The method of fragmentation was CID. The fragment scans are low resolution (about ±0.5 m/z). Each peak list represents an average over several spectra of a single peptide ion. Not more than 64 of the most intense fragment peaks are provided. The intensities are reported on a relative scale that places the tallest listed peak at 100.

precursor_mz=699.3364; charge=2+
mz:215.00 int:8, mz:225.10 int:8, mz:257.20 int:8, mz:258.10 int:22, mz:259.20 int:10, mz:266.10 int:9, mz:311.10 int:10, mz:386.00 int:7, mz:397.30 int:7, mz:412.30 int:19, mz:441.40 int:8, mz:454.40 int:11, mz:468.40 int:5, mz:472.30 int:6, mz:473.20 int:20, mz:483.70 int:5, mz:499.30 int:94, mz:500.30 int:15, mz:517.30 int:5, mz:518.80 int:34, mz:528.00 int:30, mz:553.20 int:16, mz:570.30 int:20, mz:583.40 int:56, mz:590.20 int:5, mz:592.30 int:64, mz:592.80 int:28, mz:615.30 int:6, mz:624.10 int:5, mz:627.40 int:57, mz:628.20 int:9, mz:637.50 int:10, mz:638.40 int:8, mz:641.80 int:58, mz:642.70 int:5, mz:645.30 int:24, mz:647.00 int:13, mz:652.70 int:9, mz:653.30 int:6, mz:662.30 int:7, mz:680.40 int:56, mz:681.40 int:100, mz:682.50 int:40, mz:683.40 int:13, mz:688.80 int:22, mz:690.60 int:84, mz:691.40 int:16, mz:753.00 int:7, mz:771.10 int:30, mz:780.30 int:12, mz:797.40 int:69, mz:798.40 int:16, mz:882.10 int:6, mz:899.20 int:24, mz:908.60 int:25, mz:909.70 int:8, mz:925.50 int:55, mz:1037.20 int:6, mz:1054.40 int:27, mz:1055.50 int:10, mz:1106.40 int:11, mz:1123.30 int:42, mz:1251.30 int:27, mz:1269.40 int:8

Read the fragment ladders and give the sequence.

In neutral form, the 2+ precursor at m/z 699.3364 has a mass of 1396.658 Da.

y series (read from the C-terminus; start 19.018, water plus a proton):
y 412.30: +393.28 = a gap, left open
y 499.30: +87.00 = S
y 627.40: +128.10 = K/Q
y 797.40: +170.00 = a mass that would fit A + V, or G + L/I
y 925.50: +128.10 = K/Q
y 1054.40: +128.90 = E
Difference between MH+ and the last y ion: 343.27 = a gap, left open

Series: b; read from: N-terminus; start: a proton (1.007):
b2 215.00: +213.99 = a mass that would fit D + V, or L/I + T
b4 473.20: +258.20 = perhaps E + E
b 771.10: +297.90 = a gap, left open
b 899.20: +128.10 = K/Q
b 1123.30: +224.10 = a mass that would fit H + S
b 1251.30: +128.00 = K/Q
From the final b ion to the whole peptide (MH+ minus water): 128.35 = K/Q

Across the two ladders, b 215.00 to the complement of y 1054.40: 129.27 = E
Across the two ladders, b 1123.30 to the complement of y 412.30: 136.93 = H

What the steps support is <gap 213.99>EE(K/Q)<gap 170.00>(K/Q)SH(K/Q)(K/Q); they leave the rest open.

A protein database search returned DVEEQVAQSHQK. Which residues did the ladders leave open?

213.99 Da is DV, whose residues add up to 214.095.
170.00 Da is VA, whose residues add up to 170.106.
Calculated mass 1396.658 Da; observed 1396.658 Da.

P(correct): 0.99
Matched peaks: 499.30 -> y4, 690.60 -> precursor-H2O++, 797.40 -> y7, 592.30 -> y10++, 641.80 -> y11++, 627.40 -> y5, 583.40 -> y10-H2O++ or b5-H2O, 925.50 -> y8, 1123.30 -> b10, 528.00 -> y9++, 771.10 -> b7, 1054.40 -> y9, 1251.30 -> b11, 899.20 -> b8, 258.10 -> y2-NH3, 473.20 -> b4, 412.30 -> y3, 798.40 -> y7 isotope, 500.30 -> y4 isotope, 780.30 -> y7-NH3, 454.40 -> y8-H2O++, 1106.40 -> b10-NH3, 1055.50 -> y9 isotope, 257.20 -> y2-H2O, 215.00 -> b2